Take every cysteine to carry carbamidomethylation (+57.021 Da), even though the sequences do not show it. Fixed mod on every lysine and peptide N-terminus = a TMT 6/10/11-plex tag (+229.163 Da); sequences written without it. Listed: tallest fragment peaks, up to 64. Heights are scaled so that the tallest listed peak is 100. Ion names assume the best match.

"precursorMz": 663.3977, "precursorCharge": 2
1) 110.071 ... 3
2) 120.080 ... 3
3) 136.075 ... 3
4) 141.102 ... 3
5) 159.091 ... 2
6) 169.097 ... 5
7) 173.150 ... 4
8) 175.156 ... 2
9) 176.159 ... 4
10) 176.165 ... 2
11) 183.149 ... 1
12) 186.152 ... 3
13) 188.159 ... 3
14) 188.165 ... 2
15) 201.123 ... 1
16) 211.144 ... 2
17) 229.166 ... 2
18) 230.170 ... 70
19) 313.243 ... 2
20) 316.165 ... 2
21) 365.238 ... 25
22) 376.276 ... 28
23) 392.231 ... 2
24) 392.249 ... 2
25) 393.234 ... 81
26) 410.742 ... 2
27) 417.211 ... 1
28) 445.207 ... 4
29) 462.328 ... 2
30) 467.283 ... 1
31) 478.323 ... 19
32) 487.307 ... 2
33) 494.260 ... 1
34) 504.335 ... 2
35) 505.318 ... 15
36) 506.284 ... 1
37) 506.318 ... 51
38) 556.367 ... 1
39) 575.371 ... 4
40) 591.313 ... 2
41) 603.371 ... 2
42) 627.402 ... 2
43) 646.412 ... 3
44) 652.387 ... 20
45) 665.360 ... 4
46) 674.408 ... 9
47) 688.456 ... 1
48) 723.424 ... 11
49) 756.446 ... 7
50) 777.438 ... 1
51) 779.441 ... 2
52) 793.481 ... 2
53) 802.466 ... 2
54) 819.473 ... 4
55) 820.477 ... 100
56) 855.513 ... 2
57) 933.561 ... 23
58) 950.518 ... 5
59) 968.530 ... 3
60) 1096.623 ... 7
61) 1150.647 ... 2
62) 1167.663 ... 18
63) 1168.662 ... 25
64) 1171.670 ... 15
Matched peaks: y1 (376.28) | y2 (505.32) | y3 (652.39) | y4 (723.42) | y5 (820.48) | y5++ (410.74) | y6 (933.56) | y6++ (467.28) | b1 (393.23) | b2 (506.32) | b3 (603.37) | b4 (674.41) | b6 (950.52) | y2-H2O (487.31) | y5-H2O (802.47) | a1 (365.24) | a2 (478.32) | a3 (575.37) | a4 (646.41) | PA-CO internal (141.10) | PA internal (169.10) | LP-CO internal (183.15) | LP internal (211.14) | PAF internal (316.17) | PAFE internal (445.21) | imm F (120.08) | imm Y (136.08) | intact tag (230.17)
Call: YLPAFEK, 99%
Formula: C59[13C]8H102N10[15N]2O15 | Error: +0.9 ppm | Matched intensity: 78% | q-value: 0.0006 | Precursor neutral mass: 1324.781 Da

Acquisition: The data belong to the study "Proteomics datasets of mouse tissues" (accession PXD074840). The sample was prepared from Mus musculus. Tissue lysis in RIPA, acetone precipitation, trypsin digestion, TMT11plex labelling, ZIC-HILIC glycopeptide enrichment; Vanquish Neo nanoLC, Orbitrap Exploris 240, DDA stepped HCD. Sample details: strain: C57BL/6N; sex: male and female mixed in TMT set. Proteolysis: trypsin. The instrument in this experiment was Orbitrap Exploris 240; ions were fragmented by HCD.